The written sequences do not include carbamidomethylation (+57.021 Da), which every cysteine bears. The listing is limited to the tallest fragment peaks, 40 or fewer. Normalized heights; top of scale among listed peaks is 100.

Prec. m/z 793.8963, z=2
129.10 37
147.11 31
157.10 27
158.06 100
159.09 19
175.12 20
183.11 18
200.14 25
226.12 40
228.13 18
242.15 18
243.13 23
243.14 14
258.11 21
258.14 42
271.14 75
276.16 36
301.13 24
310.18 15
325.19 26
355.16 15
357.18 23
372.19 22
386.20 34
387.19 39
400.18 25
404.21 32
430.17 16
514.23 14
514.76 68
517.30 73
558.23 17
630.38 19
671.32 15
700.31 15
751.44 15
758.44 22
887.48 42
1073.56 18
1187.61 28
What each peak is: 147.11 -> y1 | 276.16 -> y2 | 404.21 -> y3 | 517.30 -> y4 | 630.38 -> y5 | 758.44 -> y6 | 887.48 -> y7 | 1073.56 -> y8 | 1187.61 -> y9 | 158.06 -> b1 | 271.14 -> b2 | 400.18 -> b3 | 514.23 -> b4 | 700.31 -> b5 | 129.10 -> y1-H2O | 258.14 -> y2-H2O | 386.20 -> y3-H2O | 387.19 -> y3-NH3 | 243.14 -> a2 | 372.19 -> a3 | 242.15 -> int QI | 243.13 -> int LE | 258.11 -> int EQ | 301.13 -> int NW | 357.18 -> int LEN | 430.17 -> int ENW | 558.23 -> int NWEQ | 159.09 -> Imm-W
Suggested sequence: [Carbamyl]-NLENWEQILQEK 99%
Modifications: carbamylation on the N-terminus; Precursor error: +2.8 ppm; Protein's organism: Homo sapiens; Measured neutral mass: 1585.778 Da

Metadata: Species of origin: Homo sapiens. The sample: clinical group: histologically normal; time: adult; material: monocytes; extract: basic reversed-phase peptide fractionation; method: basic reversed-phase fractionation, LTQ Orbitrap Elite; fraction: 08. Enzyme used for proteolysis: trypsin. Dissociation method: HCD.